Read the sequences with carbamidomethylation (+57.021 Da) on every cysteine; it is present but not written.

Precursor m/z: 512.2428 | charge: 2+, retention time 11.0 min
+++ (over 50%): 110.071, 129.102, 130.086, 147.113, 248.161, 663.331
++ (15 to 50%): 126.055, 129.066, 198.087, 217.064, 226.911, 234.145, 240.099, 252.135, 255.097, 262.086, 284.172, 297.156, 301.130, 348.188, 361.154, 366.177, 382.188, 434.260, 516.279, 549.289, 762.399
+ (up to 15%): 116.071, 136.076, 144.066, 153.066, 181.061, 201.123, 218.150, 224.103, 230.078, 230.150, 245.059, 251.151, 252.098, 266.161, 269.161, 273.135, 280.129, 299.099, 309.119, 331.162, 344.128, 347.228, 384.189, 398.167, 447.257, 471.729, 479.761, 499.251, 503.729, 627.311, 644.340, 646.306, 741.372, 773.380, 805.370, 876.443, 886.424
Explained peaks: 147.113 y1 +K | 248.161 y2 +T | 347.228 y3 +V | 434.260 y4 +S | 549.289 y5 +D | 663.331 y6 +N | 762.399 y7 +V | 876.443 y8 +N | 262.086 b2 +M[+15.9949]N | 361.154 b3 +V | 129.102 y1-H2O | 130.086 y1-NH3 | 230.150 y2-H2O | 646.306 y6-NH3 | 198.087 b2-CH4SO | 245.059 b2-NH3 | 297.156 b3-CH4SO | 344.128 b3-NH3 | 503.729 p-NH3 2+
Proposed sequence: M[+15.9949]NVNDSVTK
ID confidence: very high, 99%
Monoisotopic mass: 1022.4703 Da; Mass error: +0.8 ppm; Share of listed intensity explained: 46%; Bonds covered: 8 of 8; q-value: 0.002; Stretches of unproven order: none

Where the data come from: Proteins were proteolysed with trypsin. Run on Orbitrap Exploris 480, fragmented with HCD.